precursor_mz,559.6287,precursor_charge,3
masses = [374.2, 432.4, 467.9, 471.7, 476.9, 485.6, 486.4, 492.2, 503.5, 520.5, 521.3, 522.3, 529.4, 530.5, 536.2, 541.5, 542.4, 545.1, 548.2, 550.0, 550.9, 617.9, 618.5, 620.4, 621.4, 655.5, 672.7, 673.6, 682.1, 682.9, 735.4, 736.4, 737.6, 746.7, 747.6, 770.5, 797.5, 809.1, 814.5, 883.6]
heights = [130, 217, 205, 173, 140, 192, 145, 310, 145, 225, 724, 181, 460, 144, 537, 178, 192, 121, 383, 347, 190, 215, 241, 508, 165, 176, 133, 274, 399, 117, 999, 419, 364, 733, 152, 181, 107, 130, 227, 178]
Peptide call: ANEQKTAAKDVFQAR
Certainty: almost certain, 99%
Elemental formula: C71H117N23O24
Bond coverage: 11 of 14
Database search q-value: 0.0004
Protein: Aconitate hydratase A (citB, P09339)
Position in protein: 2-16
Species: Bacillus subtilis
Observed mass: 1675.864 Da
Fragment annotation:
m/z 374.2: y3
m/z 432.4: y7++
m/z 467.9: y8++
m/z 471.7: b9++
m/z 503.5: y9++
m/z 521.3: y4
m/z 522.3: y4 iso1
m/z 529.4: b10++
m/z 536.2: y14+++
m/z 617.9: y11++
m/z 620.4: y5
m/z 621.4: y5 iso1
m/z 682.1: y12++
m/z 735.4: y6
m/z 736.4: y6 iso1
m/z 746.7: y13++
m/z 814.5: b8

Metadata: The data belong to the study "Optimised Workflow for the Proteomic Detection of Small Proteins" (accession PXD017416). Sample origin: Bacillus subtilis subsp. subtilis str. 168. The sample: strain: 168 trp+; material: cells (intracellular proteins); extract: Arg-C digest; method: LTQ Orbitrap Elite, CID. Fragmentation method: CID. MS2 resolution: low (0.5 m/z tolerance).